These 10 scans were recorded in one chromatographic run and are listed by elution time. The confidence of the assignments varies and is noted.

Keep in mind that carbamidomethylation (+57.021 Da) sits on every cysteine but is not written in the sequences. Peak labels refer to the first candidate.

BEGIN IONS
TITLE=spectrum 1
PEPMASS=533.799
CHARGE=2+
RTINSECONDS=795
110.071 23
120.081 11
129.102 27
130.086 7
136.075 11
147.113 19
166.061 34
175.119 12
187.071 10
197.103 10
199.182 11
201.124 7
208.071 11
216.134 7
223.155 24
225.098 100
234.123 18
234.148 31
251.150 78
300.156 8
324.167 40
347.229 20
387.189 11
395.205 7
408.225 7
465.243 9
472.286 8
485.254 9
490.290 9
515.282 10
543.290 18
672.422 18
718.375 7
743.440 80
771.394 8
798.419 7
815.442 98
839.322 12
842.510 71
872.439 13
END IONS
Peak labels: 147.11 y1; 465.24 y4; 815.44 y8; 408.23 y8 2+; 251.15 b2; 129.10 y1-H2O; 130.09 y1-NH3; 798.42 y8-NH3; 223.16 a2; 110.07 imm H; 120.08 imm F
Likeliest peptide: LHPGPVFGNK isolated at M+1 (85%)

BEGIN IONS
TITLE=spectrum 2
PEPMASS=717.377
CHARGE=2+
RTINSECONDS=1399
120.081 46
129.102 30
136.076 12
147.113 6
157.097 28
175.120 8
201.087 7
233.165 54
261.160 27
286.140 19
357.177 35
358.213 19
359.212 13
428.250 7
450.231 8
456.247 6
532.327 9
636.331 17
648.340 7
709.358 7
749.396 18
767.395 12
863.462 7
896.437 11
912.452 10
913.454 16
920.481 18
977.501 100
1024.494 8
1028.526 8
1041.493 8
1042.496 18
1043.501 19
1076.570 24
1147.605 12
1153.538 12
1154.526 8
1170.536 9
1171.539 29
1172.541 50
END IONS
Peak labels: 175.12 y1; 450.23 y4; 636.33 y6; 863.46 y8; 920.48 y9; 977.50 y10; 1076.57 y11; 1147.61 y12; 157.10 b2; 286.14 b3; 357.18 b4; 456.25 b5; 129.10 a2; 428.25 a5; 201.09 int EA
Likeliest peptide: GVEAVGGNLSVTSSR isolated at M+1 (99%)

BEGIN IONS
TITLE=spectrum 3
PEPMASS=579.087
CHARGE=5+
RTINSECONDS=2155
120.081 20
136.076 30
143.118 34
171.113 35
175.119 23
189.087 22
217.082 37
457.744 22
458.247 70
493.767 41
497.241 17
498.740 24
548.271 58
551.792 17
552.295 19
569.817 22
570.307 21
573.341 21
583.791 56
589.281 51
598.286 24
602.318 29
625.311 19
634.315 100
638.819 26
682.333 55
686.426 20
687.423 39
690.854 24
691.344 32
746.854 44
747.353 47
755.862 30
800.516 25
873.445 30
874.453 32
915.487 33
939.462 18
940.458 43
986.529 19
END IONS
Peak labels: 175.12 y1; 498.74 y8 2+; 548.27 y9 2+; 583.79 y10 2+; 634.32 y11 2+; 690.85 y12 2+; 682.33 y18 3+; 940.46 y25 3+; 497.24 b9 2+; 598.29 b11 2+; 691.34 b13 2+; 755.86 b14 2+; 551.79 y10-CH4SO 2+; 602.32 y11-CH4SO 2+; 625.31 y11-H2O 2+; 589.28 b11-H2O 2+; 638.82 b12-H2O 2+; 746.85 b14-H2O 2+; 143.12 int AV-CO; 171.11 int AV; 189.09 int SE-CO; 217.08 int SE; 120.08 imm F; 552.30 y10-CH4SO 2+ isotope; 747.35 b14-H2O 2+ isotope
Likeliest peptide: AAVHCAHVFTTVSEITAVEASHM[Oxidation]LHR isolated at M+1 (90%)

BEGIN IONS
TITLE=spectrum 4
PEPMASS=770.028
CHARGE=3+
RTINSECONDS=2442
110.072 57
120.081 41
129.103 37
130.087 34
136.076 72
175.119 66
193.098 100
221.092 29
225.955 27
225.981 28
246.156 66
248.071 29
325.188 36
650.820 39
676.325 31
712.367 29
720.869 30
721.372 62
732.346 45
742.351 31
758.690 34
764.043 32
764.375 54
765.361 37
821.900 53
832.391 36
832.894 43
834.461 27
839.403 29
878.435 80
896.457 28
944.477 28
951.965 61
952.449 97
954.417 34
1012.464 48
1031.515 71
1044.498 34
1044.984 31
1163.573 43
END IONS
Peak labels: 175.12 y1; 246.16 y2; 834.46 y7; 1163.57 y10; 650.82 y11 2+; 764.38 y13 2+; 821.90 y14 2+; 878.44 y15 2+; 951.97 y16 2+; 1044.50 y18 2+; 221.09 b2; 193.10 a2; 110.07 imm H; 120.08 imm F; 136.08 imm Y
Likeliest peptide: GYGQM[Oxidation]LDNLHAEEFQVVDAR (99%)

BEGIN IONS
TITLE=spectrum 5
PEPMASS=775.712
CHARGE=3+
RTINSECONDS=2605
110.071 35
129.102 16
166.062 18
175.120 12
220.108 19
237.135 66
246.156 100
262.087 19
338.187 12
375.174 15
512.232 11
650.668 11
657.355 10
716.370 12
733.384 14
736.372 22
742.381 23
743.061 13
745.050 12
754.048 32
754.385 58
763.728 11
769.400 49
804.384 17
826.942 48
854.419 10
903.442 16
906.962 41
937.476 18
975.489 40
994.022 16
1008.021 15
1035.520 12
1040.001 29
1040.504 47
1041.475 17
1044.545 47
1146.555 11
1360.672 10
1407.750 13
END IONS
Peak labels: 175.12 y1; 246.16 y2; 657.36 y11 2+; 826.94 y14 2+; 906.96 y15 2+; 975.49 y16 2+; 650.67 y16 3+; 262.09 b2; 375.17 b3; 512.23 b4; 1040.00 b17 2+; 754.05 p-CH4SO 3+; 110.07 imm H; 754.39 p-CH4SO 3+ isotope; 1040.50 b17 2+ isotope
Likeliest peptide: M[Oxidation]NIHCPIECLRPELLADAR isolated at M+1 (90%)

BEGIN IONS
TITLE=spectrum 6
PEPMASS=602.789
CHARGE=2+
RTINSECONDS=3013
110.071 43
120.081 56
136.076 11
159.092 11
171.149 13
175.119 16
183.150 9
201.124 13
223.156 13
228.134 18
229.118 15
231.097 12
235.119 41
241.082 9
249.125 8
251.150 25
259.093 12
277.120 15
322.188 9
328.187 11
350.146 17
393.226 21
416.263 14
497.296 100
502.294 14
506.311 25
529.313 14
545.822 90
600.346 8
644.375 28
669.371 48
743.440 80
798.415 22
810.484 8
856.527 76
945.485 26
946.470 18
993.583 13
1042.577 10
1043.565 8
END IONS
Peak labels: 175.12 y1; 322.19 y2; 393.23 y3; 506.31 y4; 669.37 y5; 798.42 y6; 945.49 y7; 259.09 b2; 241.08 b2-H2O; 231.10 a2; 120.08 imm F; 136.08 imm Y
Likeliest peptide: EEFEYLAFR isolated at M+1 (50%); alternatively EEFEYIAFR isolated at M+1 (50%)

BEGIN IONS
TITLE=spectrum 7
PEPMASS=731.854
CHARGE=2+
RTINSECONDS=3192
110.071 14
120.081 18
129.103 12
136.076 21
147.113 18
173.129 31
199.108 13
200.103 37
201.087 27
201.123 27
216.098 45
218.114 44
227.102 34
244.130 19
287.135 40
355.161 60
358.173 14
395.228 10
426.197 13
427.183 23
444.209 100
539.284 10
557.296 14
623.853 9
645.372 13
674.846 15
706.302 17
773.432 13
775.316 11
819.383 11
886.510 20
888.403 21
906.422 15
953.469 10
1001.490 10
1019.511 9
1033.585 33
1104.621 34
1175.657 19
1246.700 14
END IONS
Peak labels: 218.11 y2; 444.21 y4; 201.12 b2; 557.30 b6; 906.42 b9; 1019.51 b10; 200.10 y2-H2O; 201.09 y2-NH3; 426.20 y4-H2O; 427.18 y4-NH3; 539.28 b6-H2O; 888.40 b9-H2O; 1001.49 b10-H2O; 173.13 a2; 355.16 int PEQ; 136.08 imm Y
Likeliest peptide: SILGGEYDALPEQA (90%)

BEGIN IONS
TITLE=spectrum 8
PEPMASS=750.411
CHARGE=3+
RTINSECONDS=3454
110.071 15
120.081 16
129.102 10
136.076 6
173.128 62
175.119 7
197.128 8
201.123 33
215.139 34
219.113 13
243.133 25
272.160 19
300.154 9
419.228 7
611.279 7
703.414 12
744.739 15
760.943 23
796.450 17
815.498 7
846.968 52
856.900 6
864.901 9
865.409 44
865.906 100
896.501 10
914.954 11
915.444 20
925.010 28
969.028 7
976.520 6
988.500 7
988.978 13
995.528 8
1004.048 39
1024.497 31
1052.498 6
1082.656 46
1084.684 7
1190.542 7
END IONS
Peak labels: 175.12 y1; 815.50 y7; 1082.66 y10; 703.41 y13 2+; 796.45 y15 2+; 846.97 y16 2+; 896.50 y17 2+; 925.01 y18 2+; 1004.05 y20 2+; 243.13 b2; 300.15 b3; 995.53 y20-NH3 2+; 215.14 a2; 272.16 a3; 744.74 p-NH3 3+; 173.13 int VT-CO; 201.12 int VT; 110.07 imm H
Likeliest peptide: LEGTGVTAN[Deamidated]SVHPGIVLTDVIR (85%)

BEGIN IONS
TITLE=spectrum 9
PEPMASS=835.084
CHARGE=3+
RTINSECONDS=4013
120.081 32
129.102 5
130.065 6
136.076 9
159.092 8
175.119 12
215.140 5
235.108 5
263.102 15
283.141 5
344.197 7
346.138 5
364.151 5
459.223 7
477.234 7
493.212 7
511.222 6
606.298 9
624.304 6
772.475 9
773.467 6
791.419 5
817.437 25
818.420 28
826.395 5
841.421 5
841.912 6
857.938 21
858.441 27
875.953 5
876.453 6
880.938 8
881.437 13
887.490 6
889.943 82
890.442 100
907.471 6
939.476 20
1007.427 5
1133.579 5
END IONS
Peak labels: 772.48 y7; 887.49 y8; 1133.58 y10; 841.42 y15 2+; 889.94 y16 2+; 939.48 y17 2+; 263.10 b2; 511.22 b4; 624.30 b5; 129.10 y1-H2O; 857.94 y16-CH4SO 2+; 880.94 y16-H2O 2+; 881.44 y16-NH3 2+; 493.21 b4-H2O; 606.30 b5-H2O; 235.11 a2; 215.14 int TL; 283.14 int PGQ; 346.14 int DFT-H2O; 364.15 int DFT; 477.23 int DFTL; 120.08 imm F; 858.44 y16-CH4SO 2+ isotope; 890.44 y16 2+ isotope
Likeliest peptide: FDFTLVPGQTFDM[Oxidation]VDTGTLRPK isolated at M+2 (85%)

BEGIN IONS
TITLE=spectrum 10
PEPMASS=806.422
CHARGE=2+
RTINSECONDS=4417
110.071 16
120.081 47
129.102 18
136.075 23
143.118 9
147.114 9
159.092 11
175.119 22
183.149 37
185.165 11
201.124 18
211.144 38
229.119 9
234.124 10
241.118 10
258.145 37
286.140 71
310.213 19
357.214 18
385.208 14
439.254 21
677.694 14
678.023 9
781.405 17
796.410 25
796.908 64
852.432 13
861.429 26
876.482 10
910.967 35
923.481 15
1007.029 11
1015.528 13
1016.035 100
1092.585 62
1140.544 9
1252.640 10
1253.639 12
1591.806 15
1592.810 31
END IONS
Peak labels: 175.12 y1; 781.41 y7; 1092.59 y10; 229.12 b2; 876.48 y8-H2O; 201.12 a2; 120.08 imm F
Likeliest peptide: EVSGFPTIFFSPAGR (35%)

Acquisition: The material is from Scophthalmus maximus. Conditions of this sample: material: liver lipid droplets; time: 48 hours post-injection; treatment: PBS injection (control). Digestion protease: trypsin. Setup: Q Exactive HF, HCD.